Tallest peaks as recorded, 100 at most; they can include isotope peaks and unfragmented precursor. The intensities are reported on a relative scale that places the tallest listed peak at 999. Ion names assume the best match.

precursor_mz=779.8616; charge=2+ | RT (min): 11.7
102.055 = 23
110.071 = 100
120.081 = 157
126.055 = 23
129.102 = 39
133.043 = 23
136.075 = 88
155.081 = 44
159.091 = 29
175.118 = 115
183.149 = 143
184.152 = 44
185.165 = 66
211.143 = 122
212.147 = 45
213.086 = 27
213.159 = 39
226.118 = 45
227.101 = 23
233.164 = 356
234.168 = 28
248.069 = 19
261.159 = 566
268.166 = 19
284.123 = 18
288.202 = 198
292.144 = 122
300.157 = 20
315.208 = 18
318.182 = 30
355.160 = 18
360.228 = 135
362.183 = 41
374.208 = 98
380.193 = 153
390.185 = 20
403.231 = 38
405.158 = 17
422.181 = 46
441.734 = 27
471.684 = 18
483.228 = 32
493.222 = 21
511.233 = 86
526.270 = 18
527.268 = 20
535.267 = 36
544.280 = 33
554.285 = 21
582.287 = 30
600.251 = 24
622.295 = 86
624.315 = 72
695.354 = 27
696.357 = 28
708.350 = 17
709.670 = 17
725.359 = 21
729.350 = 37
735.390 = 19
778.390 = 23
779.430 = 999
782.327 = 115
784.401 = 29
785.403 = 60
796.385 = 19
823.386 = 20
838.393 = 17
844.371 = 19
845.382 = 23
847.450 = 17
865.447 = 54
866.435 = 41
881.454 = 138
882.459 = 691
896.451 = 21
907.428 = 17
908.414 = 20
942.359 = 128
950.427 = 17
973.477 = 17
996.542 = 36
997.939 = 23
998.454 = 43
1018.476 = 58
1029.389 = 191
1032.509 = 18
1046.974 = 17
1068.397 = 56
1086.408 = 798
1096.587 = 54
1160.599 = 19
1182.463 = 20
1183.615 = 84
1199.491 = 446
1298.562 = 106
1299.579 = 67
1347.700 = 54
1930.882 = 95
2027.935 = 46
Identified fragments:
- y1, 175.118
- y3, 422.181
- y4, 535.267
- y5, 622.295
- y6, 782.327
- y7, 942.359
- y7 2+, 471.684
- y8, 1029.389
- y9, 1086.408
- y10, 1199.491
- y10 2+, 600.251
- y11, 1298.562
- b2, 261.159
- b3, 360.228
- y3-NH3, 405.158
- y9-H2O, 1068.397
- y10-NH3, 1182.463
- a2, 233.164
- internal LV-CO, 185.165
- internal LV, 213.159
- internal SC(cam), 248.069
- imm. F, 120.081
- imm. C(cam), 133.043
- a2 isotope, 234.168
Interpretation: FLVLGSC(cam)C(cam)SLC(cam)SR (prob. 99%)
Precursor mass error: -1.0 ppm; Backbone bonds with an ion: 10 of 12; Observed mass: 1557.709 Da

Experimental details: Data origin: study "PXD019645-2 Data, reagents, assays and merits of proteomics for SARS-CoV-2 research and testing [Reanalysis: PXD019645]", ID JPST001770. The enzyme used for digestion was trypsin. Instrument of acquisition: Orbitrap Fusion Lumos.